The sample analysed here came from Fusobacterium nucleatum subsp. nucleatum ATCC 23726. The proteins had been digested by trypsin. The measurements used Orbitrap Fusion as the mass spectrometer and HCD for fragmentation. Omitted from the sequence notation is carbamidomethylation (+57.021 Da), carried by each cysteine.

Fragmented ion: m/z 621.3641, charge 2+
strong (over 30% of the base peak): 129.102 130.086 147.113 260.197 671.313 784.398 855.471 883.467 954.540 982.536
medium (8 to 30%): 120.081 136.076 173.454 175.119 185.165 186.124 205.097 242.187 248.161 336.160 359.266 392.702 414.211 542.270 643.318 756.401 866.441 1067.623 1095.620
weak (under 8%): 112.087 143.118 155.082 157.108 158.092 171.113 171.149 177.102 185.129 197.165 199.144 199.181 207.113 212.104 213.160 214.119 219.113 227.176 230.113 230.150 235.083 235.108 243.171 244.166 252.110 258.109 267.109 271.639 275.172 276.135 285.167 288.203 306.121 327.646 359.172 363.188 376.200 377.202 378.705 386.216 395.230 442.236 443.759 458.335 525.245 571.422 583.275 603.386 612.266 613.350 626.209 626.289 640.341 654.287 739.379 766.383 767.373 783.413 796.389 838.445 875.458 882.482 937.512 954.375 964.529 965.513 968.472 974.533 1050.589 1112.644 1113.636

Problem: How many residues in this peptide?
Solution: The peptide is 10 residues long.

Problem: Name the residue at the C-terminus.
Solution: Lysine [K].

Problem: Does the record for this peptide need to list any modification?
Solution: No, nothing to report.

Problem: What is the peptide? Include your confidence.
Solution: RQEQEIVVLK
How sure: firm, 99%

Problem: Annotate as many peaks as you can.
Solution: 112.087 imm R-NH3 | 129.102 y1-H2O | 130.086 y1-NH3 | 147.113 y1 | 171.149 internal VV-CO | 185.165 internal IV-CO | 199.144 internal VV | 213.160 internal IV | 230.113 internal QE-CO | 242.187 y2-H2O | 243.171 y2-NH3 | 258.109 internal QE | 260.197 y2 | 285.167 b2 | 327.646 b5-NH3++ | 336.160 b5++ | 359.266 y3 | 386.216 a3 | 392.702 b6++ | 414.211 b3 | 442.236 b7++ | 458.335 y4 | 525.245 b4-NH3 | 542.270 b4 | 571.422 y5 | 643.318 a5 | 654.287 b5-NH3 | 671.313 b5 | 756.401 a6 | 766.383 b6-H2O | 767.373 b6-NH3 | 784.398 b6 | 855.471 a7 | 866.441 b7-NH3 | 883.467 b7 | 954.540 a8 | 964.529 b8-H2O | 965.513 b8-NH3 | 982.536 b8 | 1067.623 a9 | 1095.620 b9

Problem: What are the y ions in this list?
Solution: y1, y2, y3, y4 and y5.

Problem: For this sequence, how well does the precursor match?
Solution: That is an error of -0.2 ppm, since the calculated m/z is 621.3642.

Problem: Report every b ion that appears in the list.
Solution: b2, b3, b4, b5, b6, b7, b8 and b9.

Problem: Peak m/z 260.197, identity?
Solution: The identity of the m/z 260.197 peak is y2: the last 2 residues (LK), charge 1+.